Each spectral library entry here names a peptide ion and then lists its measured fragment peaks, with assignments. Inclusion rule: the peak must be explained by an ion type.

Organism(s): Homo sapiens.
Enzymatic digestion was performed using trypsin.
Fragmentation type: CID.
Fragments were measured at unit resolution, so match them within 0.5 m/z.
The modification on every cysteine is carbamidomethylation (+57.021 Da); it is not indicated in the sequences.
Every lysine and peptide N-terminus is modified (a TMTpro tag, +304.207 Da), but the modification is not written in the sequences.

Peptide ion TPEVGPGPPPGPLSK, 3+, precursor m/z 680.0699
<peaks>
1. 451.4 39 y1
2. 500.6 17 y7++
3. 538.4 20 y2
4. 549.0 100 y8++
5. 626.2 62 y10++
6. 654.6 41 y11++
7. 731.5 29 b4
8. 732.7 12 b4 isotope
9. 748.5 22 y4
10. 788.5 25 b5
11. 794.8 12 b14++
12. 942.6 29 b7
13. 943.5 16 b7 isotope
</peaks>
Match probability: 99%

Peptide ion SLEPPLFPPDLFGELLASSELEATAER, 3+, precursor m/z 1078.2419
<peaks>
1. 375.3 18 y3
2. 476.4 25 y4
3. 505.4 12 b2
4. 547.4 31 y5
5. 634.5 89 b3
6. 635.4 14 b3 isotope
7. 676.5 31 y6
8. 789.5 23 y7
9. 918.6 21 y8
10. 941.7 40 b6
11. 942.7 16 b6 isotope
12. 979.3 25 b15++
13. 1005.6 25 y9
14. 1006.6 13 y9 isotope
15. 1035.9 44 b16++
16. 1088.8 100 b7
17. 1089.8 63 b7 isotope
18. 1092.7 40 y10
19. 1093.6 21 y10 isotope
20. 1115.0 19 b18++
21. 1146.9 9 y21++
22. 1163.8 27 y11
23. 1164.7 15 y11 isotope
24. 1279.6 34 b21++
25. 1379.7 32 b23++
26. 1430.2 55 b24++
</peaks>
Match probability: 99%

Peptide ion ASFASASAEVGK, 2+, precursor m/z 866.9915
<peaks>
1. 376.4 32 b1
2. 451.4 30 y1
3. 463.4 25 b2
4. 508.5 100 y2
5. 592.7 20 b3-H2O
6. 607.6 84 y3
7. 610.5 31 b3
8. 681.5 50 b4
9. 736.7 44 y4
10. 768.5 33 b5
11. 807.6 35 y5
12. 821.6 21 b6-H2O
13. 839.7 49 b6
14. 840.6 31 b6 isotope
15. 858.2 75 prec-H2O++
16. 894.8 56 y6
17. 926.7 34 b7
18. 965.8 32 y7
19. 979.7 26 b8-H2O
20. 997.8 34 b8
21. 1052.9 61 y8
22. 1123.9 57 y9
23. 1126.8 92 b9
24. 1225.9 96 b10
25. 1226.9 22 b10 isotope
26. 1271.0 23 y10
27. 1283.0 22 b11
28. 1358.1 66 y11
</peaks>
Match probability: 99%

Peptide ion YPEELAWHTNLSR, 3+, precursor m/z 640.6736
<peaks>
1. 549.6 21 y9++
2. 590.5 20 y5
3. 694.6 9 b3
4. 726.7 100 y12++
5. 823.6 27 b4
6. 824.5 13 b4 isotope
7. 913.6 12 y7
8. 1007.7 13 b6
9. 1008.6 8 b6 isotope
</peaks>
Match probability: 99%